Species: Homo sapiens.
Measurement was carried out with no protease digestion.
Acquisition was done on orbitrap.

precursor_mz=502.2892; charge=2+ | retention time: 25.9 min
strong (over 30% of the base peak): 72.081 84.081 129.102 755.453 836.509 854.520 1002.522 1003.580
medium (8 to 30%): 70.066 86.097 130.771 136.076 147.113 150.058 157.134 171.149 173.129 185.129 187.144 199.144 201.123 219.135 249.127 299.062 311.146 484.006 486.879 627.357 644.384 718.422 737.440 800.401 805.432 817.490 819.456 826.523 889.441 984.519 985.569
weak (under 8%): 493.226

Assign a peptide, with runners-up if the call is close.
VVRGNTKVM
Match probability: 99%

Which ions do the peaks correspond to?
imm V = 72.08; imm K-NH3 = 84.08; y1 = 150.06; a2 = 171.15; b2 = 199.14; y2 = 249.13; b6 = 627.36; b7-H2O = 737.44; b7 = 755.45; y7 = 805.43; a8 = 826.52; b8-H2O = 836.51; b8 = 854.52